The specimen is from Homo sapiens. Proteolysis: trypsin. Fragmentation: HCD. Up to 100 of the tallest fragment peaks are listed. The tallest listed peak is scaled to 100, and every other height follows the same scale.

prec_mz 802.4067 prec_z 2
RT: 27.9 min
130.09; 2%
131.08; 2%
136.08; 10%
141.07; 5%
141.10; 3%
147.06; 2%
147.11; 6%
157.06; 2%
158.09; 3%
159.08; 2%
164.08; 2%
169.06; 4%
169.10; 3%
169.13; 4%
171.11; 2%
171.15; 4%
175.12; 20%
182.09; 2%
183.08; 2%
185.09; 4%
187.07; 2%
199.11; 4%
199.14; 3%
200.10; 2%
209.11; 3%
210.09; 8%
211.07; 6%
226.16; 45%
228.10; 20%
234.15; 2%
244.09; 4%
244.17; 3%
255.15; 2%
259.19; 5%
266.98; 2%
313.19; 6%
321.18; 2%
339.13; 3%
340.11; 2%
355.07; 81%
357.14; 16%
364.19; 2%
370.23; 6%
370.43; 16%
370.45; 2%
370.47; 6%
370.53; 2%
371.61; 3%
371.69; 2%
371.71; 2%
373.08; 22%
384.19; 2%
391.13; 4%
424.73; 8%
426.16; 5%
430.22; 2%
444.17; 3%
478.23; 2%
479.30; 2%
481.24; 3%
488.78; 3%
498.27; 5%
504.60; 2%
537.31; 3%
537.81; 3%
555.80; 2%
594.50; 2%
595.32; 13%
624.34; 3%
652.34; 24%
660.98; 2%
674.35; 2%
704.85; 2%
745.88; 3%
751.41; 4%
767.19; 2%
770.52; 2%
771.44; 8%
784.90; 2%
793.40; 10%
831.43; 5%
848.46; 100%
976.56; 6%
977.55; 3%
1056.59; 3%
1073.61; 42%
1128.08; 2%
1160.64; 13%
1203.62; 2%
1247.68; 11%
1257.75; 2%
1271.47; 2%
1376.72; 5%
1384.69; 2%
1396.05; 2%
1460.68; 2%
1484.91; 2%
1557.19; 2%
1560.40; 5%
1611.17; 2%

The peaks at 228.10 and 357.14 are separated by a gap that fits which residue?
Gap: 129.04 | Match: glutamate (E) | Residue mass: 129.04

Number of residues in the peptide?
Length: 15 residues.

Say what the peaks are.
175.12 is y1, 498.27 is y4, 595.32 is y5, 652.34 is y6, 751.41 is y7, 848.46 is y8, 424.73 is y8^2, 976.56 is y9, 488.78 is y9^2, 1073.61 is y10, 537.31 is y10^2, 1160.64 is y11, 1247.68 is y12, 624.34 is y12^2, 1376.72 is y13, 745.88 is y14^2, 228.10 is b2, 357.14 is b3, 444.17 is b4, 158.09 is y1-17, 384.19 is y3-17, 481.24 is y4-17, 831.43 is y8-17, 1056.59 is y10-17, 210.09 is b2-18, 211.07 is b2-17, 339.13 is b3-18, 340.11 is b3-17, 426.16 is b4-18, 200.10 is a2, 793.40 is precursor-18^2, 185.09 is internal SP, 226.16 is internal PK, 244.09 is internal NE, 313.19 is internal SPK, 479.30 is internal PKPVG, 537.81 is y10^2 13C

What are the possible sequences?
[Acetyl]-ANESSPKPVGPPPER (prob. 0.99)

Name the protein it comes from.
Allograft inflammatory factor 1-like (AIF1L, Q9BQI0), residues 130 to 144.

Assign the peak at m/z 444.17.
Ion b4 is the peak at m/z 444.17: the first 4 residues (ANES), charge 1+.